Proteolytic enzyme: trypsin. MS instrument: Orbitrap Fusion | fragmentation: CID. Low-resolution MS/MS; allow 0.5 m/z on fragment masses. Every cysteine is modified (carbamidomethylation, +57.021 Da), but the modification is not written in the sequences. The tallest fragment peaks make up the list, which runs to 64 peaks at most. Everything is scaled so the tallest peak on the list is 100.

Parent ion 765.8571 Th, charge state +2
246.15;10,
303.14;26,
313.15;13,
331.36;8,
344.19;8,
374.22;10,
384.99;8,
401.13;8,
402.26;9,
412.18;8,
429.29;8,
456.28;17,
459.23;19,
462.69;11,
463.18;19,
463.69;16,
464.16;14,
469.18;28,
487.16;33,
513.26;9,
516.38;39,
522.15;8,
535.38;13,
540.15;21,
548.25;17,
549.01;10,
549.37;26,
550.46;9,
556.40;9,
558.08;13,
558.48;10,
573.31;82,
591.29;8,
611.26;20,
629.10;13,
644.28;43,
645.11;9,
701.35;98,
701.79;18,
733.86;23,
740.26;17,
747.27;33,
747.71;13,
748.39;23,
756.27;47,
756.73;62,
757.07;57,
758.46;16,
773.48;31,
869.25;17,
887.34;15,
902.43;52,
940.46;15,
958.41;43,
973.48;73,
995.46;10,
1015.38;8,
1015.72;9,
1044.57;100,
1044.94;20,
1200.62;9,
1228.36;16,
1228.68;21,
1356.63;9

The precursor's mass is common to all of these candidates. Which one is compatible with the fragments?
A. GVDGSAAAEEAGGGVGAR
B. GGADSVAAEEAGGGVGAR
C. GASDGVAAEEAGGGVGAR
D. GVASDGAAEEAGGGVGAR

Selected: C, GASDGVAAEEAGGGVGAR. Matched b and y fragment ions: 20 for A, 20 for B, 23 for C and 20 for D.

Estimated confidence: very high, 99%
Assigned peaks:
mz,ion
1044.57,y12
573.31,y7
973.48,y11
756.73,precursor-H2O^2+
902.43,y10
958.41,b11
644.28,y8
516.38,y6
487.16,b6
773.48,y9
469.18,b6-H2O
303.14,y3
540.15,b7-H2O
1228.68,b15
611.26,b8-H2O
459.23,y5
701.79,y16^2+
869.25,b10-H2O
740.26,b9-H2O
758.46,b9
887.34,b10
940.46,b11-H2O
558.08,b7
313.15,b4-H2O
629.10,b8
246.15,y2
1200.62,y14
402.26,y4
1356.63,b17
645.11,y8 isotope
1015.38,b12
331.36,b4
384.99,y4-NH3